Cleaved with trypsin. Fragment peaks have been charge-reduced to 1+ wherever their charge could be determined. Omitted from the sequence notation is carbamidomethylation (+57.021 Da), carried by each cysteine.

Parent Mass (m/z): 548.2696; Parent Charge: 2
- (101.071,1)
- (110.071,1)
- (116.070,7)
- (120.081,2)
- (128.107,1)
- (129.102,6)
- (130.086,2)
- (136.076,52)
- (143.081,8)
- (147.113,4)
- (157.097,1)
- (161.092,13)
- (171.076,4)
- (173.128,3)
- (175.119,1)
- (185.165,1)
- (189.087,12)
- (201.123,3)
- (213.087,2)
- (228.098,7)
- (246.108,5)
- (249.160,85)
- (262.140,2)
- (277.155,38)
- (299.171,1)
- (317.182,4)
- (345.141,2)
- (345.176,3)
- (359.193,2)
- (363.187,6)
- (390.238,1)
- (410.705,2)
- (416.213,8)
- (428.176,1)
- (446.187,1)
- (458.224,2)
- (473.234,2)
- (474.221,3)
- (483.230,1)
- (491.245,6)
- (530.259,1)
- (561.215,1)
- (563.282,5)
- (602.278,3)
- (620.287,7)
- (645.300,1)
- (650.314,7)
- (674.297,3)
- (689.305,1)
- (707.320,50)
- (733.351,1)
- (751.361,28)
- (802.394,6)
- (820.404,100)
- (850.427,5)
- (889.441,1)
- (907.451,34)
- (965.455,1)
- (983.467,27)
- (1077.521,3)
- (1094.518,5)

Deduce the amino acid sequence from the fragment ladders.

The precursor has m/z 548.2696 and charge 2+, which gives a neutral mass of 1094.525 Da.

With water plus a proton (19.018) as the starting point, the y ladder from the C-terminus reads:
y1 147.113: +128.095 = K
y2 262.140: +115.027 = D
y3 359.193: +97.053 = P
y4 416.213: +57.020 = G
y5 563.282: +147.069 = F
y6 650.314: +87.032 = S
y7 751.361: +101.047 = T
y8 850.427: +99.066 = V
y9 907.451: +57.024 = G
Going from the last y ion to the whole peptide (MH+): 188.08 = a gap that may be G + M, or S + T (this step gives no order)

b series, reading in from the N-terminus, initial value a proton (1.007):
b2 189.087: +188.080 = a gap that may be G + M, or S + T (this step gives no order)
b3 246.108: +57.021 = G
b4 345.176: +99.068 = V

Sequence with mass gaps: <gap 188.080>GVTSFGPDK.

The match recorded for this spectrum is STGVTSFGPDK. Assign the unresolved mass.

The gap of 188.080 is ST, calculated 188.080.
The peptide's calculated mass is 1094.524 Da.

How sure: 0.99
Assignments: 147.113 y(1); 262.140 y(2); 359.193 y(3); 416.213 y(4); 563.282 y(5); 650.314 y(6); 751.361 y(7); 850.427 y(8); 907.451 y(9); 189.087 b(2); 246.108 b(3); 345.176 b(4); 129.102 y(1)-18; 130.086 y(1)-17; 733.351 y(7)-18; 889.441 y(9)-18; 171.076 b(2)-18; 228.098 b(3)-18; 161.092 a(2); 317.182 a(4); 120.081 imm. F